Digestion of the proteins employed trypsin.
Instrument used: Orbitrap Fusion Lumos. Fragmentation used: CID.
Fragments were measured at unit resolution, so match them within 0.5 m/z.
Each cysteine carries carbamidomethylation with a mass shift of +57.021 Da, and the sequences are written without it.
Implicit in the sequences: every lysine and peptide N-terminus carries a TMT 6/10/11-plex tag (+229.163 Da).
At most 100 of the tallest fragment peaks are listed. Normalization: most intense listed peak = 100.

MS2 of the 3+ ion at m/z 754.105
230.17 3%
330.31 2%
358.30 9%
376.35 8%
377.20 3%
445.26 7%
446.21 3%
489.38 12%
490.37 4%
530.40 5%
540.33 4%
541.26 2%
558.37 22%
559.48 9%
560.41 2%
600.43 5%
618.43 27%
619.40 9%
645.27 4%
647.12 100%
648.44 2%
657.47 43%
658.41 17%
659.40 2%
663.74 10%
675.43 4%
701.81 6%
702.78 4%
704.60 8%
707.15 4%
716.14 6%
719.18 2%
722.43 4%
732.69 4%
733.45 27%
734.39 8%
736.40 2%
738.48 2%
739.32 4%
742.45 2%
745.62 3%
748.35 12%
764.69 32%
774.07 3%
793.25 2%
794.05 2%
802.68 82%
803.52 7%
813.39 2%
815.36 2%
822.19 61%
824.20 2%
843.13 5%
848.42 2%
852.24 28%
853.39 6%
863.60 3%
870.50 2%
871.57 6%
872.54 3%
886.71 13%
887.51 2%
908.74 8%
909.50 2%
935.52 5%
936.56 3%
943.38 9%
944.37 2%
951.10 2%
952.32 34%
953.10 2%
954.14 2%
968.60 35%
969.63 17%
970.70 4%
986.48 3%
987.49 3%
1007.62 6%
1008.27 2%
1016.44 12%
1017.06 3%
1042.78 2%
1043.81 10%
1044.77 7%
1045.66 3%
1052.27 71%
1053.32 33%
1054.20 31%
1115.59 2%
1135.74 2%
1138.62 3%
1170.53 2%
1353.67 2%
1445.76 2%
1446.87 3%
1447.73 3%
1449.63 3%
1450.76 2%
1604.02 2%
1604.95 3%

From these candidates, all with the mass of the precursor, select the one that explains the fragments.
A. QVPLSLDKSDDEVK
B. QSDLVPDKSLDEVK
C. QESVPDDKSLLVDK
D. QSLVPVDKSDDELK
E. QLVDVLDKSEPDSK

Selected: D, QSLVPVDKSDDELK.

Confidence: firm
Interpreted peaks:
* 330.31 = a1+
* 358.30 = b1+
* 376.35 = y1+
* 377.20 = y1+ isotope
* 445.26 = b2+
* 446.21 = b2+ isotope
* 489.38 = y2+
* 490.37 = y2+ isotope
* 530.40 = a3+
* 540.33 = b3-H2O+
* 558.37 = b3+
* 559.48 = b3+ isotope
* 600.43 = y3-H2O+
* 618.43 = y3+
* 619.40 = y3+ isotope
* 647.12 = y7++
* 657.47 = b4+
* 658.41 = b4+ isotope
* 663.74 = b8++
* 704.60 = y8++
* 707.15 = b9++
* 733.45 = y4+
* 734.39 = y4+ isotope
* 736.40 = b5-H2O+
* 748.35 = parent-H2O+++
* 764.69 = b10++
* 802.68 = y10++
* 822.19 = b11++
* 848.42 = y5+
* 852.24 = y11++
* 886.71 = b12++
* 908.74 = y12++
* 935.52 = y6+
* 936.56 = y6+ isotope
* 943.38 = b13++ or y13-H2O++
* 952.32 = y13++
* 968.60 = b7+
* 969.63 = b7+ isotope
* 1604.02 = y10+
* 1604.95 = y10+ isotope